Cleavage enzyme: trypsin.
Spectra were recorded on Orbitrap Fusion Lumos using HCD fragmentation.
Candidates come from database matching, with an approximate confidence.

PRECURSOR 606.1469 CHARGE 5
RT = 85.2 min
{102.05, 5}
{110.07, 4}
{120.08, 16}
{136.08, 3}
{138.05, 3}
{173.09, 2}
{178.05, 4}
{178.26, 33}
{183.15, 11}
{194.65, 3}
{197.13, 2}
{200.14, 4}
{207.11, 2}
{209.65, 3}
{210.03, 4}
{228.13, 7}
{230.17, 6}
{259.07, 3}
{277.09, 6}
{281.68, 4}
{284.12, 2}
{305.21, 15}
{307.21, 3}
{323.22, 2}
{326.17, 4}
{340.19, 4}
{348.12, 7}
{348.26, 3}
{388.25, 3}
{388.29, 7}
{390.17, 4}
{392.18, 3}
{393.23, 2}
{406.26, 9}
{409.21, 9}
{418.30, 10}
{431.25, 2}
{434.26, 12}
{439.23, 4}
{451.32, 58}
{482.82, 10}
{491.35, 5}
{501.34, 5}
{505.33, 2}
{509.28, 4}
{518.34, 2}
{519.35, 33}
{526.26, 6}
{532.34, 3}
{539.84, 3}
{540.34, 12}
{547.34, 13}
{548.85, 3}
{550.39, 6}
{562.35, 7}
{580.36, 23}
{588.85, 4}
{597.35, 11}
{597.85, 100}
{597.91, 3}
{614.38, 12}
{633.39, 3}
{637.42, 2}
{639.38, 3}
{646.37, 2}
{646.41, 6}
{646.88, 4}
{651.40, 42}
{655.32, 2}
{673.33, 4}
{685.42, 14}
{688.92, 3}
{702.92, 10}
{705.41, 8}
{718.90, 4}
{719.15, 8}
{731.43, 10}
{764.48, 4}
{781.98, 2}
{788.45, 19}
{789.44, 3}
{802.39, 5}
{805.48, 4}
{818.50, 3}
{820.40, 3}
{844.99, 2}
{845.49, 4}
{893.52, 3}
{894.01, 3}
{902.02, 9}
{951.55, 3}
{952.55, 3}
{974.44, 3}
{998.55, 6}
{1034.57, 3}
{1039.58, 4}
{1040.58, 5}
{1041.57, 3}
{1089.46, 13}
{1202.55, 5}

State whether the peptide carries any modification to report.
Yes, specifically a TMTpro tag on the N-terminus, a TMTpro tag on K3, oxidation on M14 and a TMTpro tag on K19.

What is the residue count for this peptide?
Number of residues: 19.

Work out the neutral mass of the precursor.
3025.698 Da. Working: subtract the proton mass 1.00728 from the m/z, then multiply by 5.

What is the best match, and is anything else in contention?
(tmtpro)-LNK(tmtpro)DDPIGNINLAM(ox)EIAEK(tmtpro)
Match probability: 0.99

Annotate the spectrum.
imm E	102.05
internal-NI-CO	200.14
internal-NI	228.13
internal-M(ox)E-H2O	259.07
internal-M(ox)E	277.09
y2-H2O++	281.68
whole tag	305.21
internal-DPI	326.17
internal-AM(ox)E	348.12
internal-M(ox)EI	390.17
b1	418.30
y1	451.32
b3++	482.82
b2	532.34
b4++	540.34
y2-H2O	562.35
y2	580.36
b5-H2O++	588.85
b5++	597.85
y3-H2O	633.39
y3	651.40
b7++	702.92
b8++	731.43
y4	764.48
b9++	788.45
b10++	844.99
b10++ isotope	845.49
y5	893.52
b11++	902.02
Looks chimeric with: (tmtpro)-LSEALTDFSVK(tmtpro), 3+, precursor 606.69. Ions: b2 505.33, y2 550.39, y3 637.42, b4 705.41, b5 818.50, b7 1034.57